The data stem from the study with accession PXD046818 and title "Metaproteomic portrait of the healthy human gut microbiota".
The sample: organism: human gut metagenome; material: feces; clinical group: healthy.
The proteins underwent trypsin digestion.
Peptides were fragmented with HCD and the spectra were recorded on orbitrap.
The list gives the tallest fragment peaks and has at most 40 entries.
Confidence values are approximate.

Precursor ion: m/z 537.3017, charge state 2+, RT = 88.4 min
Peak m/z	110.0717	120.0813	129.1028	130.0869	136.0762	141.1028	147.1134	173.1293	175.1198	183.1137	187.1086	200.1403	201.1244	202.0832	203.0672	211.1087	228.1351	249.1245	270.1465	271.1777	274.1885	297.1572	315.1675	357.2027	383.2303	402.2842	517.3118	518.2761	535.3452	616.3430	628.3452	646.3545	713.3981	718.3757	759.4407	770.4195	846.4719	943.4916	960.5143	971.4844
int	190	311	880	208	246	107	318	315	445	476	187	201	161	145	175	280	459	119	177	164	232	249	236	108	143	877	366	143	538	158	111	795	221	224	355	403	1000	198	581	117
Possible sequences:
#1 LNSLEDVRK (confidence 99%)
Modified residues: none | Explained intensity: 65% | Bond coverage: 7 of 8 | Precursor neutral mass: 1072.589 Da | Residues the ladder does not order: V7-R8
What each peak is: y1-H2O at 129.1028, y1-NH3 at 130.0869, y1 at 147.1134, int SL-CO at 173.1293, int SL-H2O at 183.1137, a2 at 200.1403, int SL at 201.1244, int NS at 202.0832, b2-NH3 at 211.1087, b2 at 228.1351, b3-H2O at 297.1572, b3 at 315.1675, y3 at 402.2842, y4 at 517.3118, y5-H2O at 628.3452, y5 at 646.3545, y6 at 759.4407, y7 at 846.4719, y8-NH3 at 943.4916, y8 at 960.5143